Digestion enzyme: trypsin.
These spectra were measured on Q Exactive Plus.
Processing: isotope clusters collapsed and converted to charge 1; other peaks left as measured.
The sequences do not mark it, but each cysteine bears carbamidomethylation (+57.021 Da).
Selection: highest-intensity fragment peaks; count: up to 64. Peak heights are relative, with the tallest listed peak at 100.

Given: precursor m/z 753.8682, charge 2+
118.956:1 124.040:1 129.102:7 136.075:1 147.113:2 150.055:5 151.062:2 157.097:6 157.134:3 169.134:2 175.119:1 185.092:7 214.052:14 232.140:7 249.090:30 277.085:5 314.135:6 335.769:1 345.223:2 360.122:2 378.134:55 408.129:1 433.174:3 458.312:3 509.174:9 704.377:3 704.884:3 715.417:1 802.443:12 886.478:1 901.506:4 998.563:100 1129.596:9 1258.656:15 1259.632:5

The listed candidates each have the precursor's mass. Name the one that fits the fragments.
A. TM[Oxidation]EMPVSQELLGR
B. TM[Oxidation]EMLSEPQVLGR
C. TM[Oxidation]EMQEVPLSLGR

Candidate A.

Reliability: 0.99
Marked peaks:
175.12,y1 +R
232.14,y2 +G
345.22,y3 +L
458.31,y4 +L
715.42,y6 +QE
802.44,y7 +S
901.51,y8 +V
998.56,y9 +P
1129.60,y10 +M
1258.66,y11 +E
249.09,b2 +TM[Oxidation]
378.13,b3 +E
509.17,b4 +M
185.09,b2-CH4SO
314.14,b3-CH4SO
360.12,b3-H2O
277.09,internal M[Oxidation]E
408.13,internal M[Oxidation]EM